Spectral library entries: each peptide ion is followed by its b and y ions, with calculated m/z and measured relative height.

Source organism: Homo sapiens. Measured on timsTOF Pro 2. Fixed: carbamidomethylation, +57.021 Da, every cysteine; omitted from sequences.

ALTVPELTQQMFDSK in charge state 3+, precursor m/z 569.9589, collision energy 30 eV
286.18|51.2 b3+
442.20|100.0 y7++
611.34|48.4 b6+
627.28|81.2 y5+
662.32|93.0 y11++
724.42|54.9 b7+
755.34|57.8 y6+
883.40|49.8 y7+
1097.53|38.5 y9+

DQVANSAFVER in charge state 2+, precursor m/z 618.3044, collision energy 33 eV
244.09|84.1 b2+
304.16|42.2 y2+
343.16|25.2 b3+
403.23|46.3 y3+
414.20|33.7 b4+
550.30|68.8 y4+
615.27|43.6 b6+
621.34|56.4 y5+
708.37|42.5 y6+
822.41|44.4 y7+
833.38|30.7 b8+
893.45|100.0 y8+
992.52|43.8 y9+

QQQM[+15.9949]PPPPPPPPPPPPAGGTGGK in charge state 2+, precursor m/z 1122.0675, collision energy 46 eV
532.22|100.0 b4+
629.27|76.5 b5+
823.38|44.6 b7+
920.43|47.0 b8+
1032.55|64.5 y12+
1129.60|42.2 y13+
1226.65|48.2 y14+
1420.76|35.5 y16+

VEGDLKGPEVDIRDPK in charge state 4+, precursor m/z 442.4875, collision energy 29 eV
244.17|100.0 y2+
258.15|31.0 y4++
401.17|22.0 b4+
515.29|24.8 y4+
627.35|29.7 y11++
628.38|63.5 y5+
642.35|34.4 b6+
683.89|41.3 y12++
699.37|26.9 b7+
704.88|36.7 b13++
741.40|21.6 y13++
743.40|30.5 y6+
842.47|5.1 y7+
971.52|18.9 y8+
1068.57|34.2 y9+
1125.59|23.0 y10+

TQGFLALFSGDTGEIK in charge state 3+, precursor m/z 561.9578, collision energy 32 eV
260.20|95.4 y2+
389.24|5.6 y3+
434.20|96.4 b4+
446.26|63.4 y4+
547.29|54.3 b5+
547.31|42.7 y5+
618.32|48.7 b6+
662.34|62.9 y6+
719.36|76.1 y7+
731.41|28.4 b7+
806.39|100.0 y8+
953.46|69.5 y9+

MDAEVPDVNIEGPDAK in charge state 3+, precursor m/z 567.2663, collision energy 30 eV
218.15|55.5 y2+
247.07|9.3 b2+
318.11|38.5 b3+
333.18|56.5 y3+
430.23|36.9 y4+
447.15|69.8 b4+
487.25|100.0 y5+
546.22|50.8 b5+
577.79|53.5 y11++
616.29|43.5 y6+
643.28|41.2 b6+
729.38|55.1 y7+
758.30|66.1 b7+
843.42|52.5 y8+
857.37|31.9 b8+
971.41|47.5 b9+
1084.50|37.2 b10+